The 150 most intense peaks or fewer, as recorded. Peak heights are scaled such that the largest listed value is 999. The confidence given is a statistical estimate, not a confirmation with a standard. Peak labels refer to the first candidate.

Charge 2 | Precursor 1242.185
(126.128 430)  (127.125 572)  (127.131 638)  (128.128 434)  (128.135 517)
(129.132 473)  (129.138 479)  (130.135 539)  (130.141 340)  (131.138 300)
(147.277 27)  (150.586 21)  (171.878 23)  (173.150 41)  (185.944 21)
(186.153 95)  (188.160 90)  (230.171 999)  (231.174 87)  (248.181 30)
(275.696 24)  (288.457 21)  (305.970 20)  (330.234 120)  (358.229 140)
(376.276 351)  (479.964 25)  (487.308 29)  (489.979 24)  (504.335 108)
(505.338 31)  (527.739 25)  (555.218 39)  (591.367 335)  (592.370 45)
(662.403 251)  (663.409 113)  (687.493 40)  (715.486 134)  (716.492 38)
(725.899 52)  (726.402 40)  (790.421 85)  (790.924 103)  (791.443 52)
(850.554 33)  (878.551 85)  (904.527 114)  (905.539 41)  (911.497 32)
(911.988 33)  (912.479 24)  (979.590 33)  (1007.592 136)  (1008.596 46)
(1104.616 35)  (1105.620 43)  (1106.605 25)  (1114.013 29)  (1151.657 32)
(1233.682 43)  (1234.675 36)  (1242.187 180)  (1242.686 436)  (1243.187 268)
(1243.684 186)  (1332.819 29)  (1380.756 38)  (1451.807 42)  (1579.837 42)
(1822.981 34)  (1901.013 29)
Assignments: reporter (126.128); reporter (127.125); reporter (127.131); reporter (128.128); reporter (128.135); reporter (129.132); reporter (129.138); reporter (130.135); reporter (130.141); reporter (131.138); whole tag (230.171); whole tag 13C (231.174); a1 (330.234); b1 (358.229); y1 (376.276); y2-17 (487.308); y2 (504.335); y2 13C (505.338); y3 (591.367); y3 13C (592.370); y4 (662.403); y4 13C (663.409); a2 (687.493); b2 (715.486); b2 13C (716.492); b8^2 (725.899); b8^2 13C (726.402); b9^2 (790.421); b9^2 13C (790.924); y5 (791.443); a3 (850.554); b3 (878.551); y6 (904.527); y6 13C (905.539); b4 (1007.592); b4 13C (1008.596); y8 (1104.616); y8 13C (1105.620); parent-17^2 (1233.682); parent^2 (1242.187); parent^2 13C (1242.686); parent^2 13C2 (1243.187); parent^2 13C3 (1243.684); b9 (1579.837)
Suggested sequence: [TMT6plex]-QK[TMT6plex]YEE[Methyl]TQAELEASQK[TMT6plex]
P(correct): 0.85
Molecular formula: C100[13C]12H182N23[15N]3O36
Calculated mass: 2482.3524 Da
Backbone bonds with an ion: 12 of 14
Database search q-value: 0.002
Source protein: Myosin-4 (Myh4, Q5SX39)
Protein positions: 1462-1476
Species: Mus musculus
Neutral mass: 2482.355 Da
Order not shown by the fragments: E5-Q7

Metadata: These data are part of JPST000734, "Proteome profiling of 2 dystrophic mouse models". The sample comes from Mus musculus. Experimental condition: strain: C57BL/6 background; material: tibialis anterior muscle; health: mixed: healthy and Duchenne muscular dystrophy models; time: 16 weeks of age; multiplexed genotypes: wild type, mdx, mdx52 (3 mice each); fraction: IEF fraction 71. Enzymatic digestion was performed using trypsin. How were the spectra acquired? On Q Exactive, using HCD.